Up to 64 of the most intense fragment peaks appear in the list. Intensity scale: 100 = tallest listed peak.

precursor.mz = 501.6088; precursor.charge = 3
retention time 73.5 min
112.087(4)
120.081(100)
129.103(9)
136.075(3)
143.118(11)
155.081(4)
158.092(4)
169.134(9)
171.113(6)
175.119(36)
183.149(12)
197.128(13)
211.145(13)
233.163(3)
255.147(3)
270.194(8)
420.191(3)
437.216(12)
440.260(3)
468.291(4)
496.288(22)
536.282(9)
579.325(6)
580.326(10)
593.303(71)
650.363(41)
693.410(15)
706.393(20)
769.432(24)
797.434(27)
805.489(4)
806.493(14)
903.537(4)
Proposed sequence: RLPEPGFIGVFDR
Confidence in the match: confident, 99%
Modified residues: none | Formula: C70H107N19O18 | Monoisotopic mass: 1501.8041 Da | Mass error: +0.3 ppm | Matched intensity: 82% | Cleavages seen: 8 of 12 | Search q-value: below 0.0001 | Measured neutral mass: 1501.805 Da | Order not fixed by the main ion series: R1-L2, P3-E4, P5-G6, F11-D12
Ions assigned:
112.087  immonium R-NH3
120.081  immonium F
143.118  internal-IG-CO
155.081  internal-PG
158.092  y1-NH3
171.113  internal-IG
175.119  y1
183.149  internal-LP-CO
211.145  internal-LP
270.194  b2
420.191  y3-NH3
437.216  y3
468.291  a4
496.288  b4
536.282  y4
593.303  y5
650.363  b6
706.393  y6
769.432  a7
797.434  b7

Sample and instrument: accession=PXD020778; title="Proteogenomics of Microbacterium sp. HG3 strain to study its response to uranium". Biological source: Microbacterium sp. Experimental condition: strain: HG3. Proteolysis: trypsin. Instrument of acquisition: Q Exactive HF.